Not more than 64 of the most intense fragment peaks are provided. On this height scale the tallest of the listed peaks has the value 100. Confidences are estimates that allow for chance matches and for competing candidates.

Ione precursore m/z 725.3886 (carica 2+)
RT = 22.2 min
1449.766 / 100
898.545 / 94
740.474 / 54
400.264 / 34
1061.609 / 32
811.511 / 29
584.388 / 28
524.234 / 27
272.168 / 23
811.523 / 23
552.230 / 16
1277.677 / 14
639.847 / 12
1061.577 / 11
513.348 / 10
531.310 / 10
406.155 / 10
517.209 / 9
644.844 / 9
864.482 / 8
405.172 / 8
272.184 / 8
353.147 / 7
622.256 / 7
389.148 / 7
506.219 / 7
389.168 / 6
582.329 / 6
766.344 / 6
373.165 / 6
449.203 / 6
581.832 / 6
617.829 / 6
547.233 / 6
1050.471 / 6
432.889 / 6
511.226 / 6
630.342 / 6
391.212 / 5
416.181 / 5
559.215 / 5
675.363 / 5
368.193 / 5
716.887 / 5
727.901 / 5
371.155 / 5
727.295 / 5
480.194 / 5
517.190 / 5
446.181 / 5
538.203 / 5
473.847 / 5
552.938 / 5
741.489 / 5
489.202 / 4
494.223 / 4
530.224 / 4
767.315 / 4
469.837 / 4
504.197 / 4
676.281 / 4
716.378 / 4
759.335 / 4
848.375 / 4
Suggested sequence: TADTYSAGVAIKPR
ID confidence: 0.99
Calculated mass: 1448.7623 Da; Mass error: +0.2 ppm; Bonds covered: 11 of 13; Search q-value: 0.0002; Protein match: TonB-dependent outer membrane receptor (CCNA_01695, A0A0H3C771); Precursor neutral mass: 1448.763 Da; Cleavage: one end was not made by the enzyme
Annotation: 1449.766 = prec | 898.545 = y9 | 740.474 = y7 | 400.264 = y3 | 1061.609 = y10 | 811.511 = y8 | 584.388 = y5 | 524.234 = a5 | 272.168 = y2 | 552.230 = b5 | 1277.677 = y12 | 513.348 = y4 | 531.310 = y10^2+ | 389.168 = b4 | 582.329 = y11^2+ iso1 | 581.832 = y11^2+ | 630.342 = y12-H2O^2+ | 371.155 = b4-H2O | 767.315 = b8 | 716.378 = prec-H2O^2+ | 848.375 = b9-H2O

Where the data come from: Sample organism: Caulobacter vibrioides NA1000. The proteins had been digested by trypsin. The mass spectrometer used for acquisition was timsTOF Pro.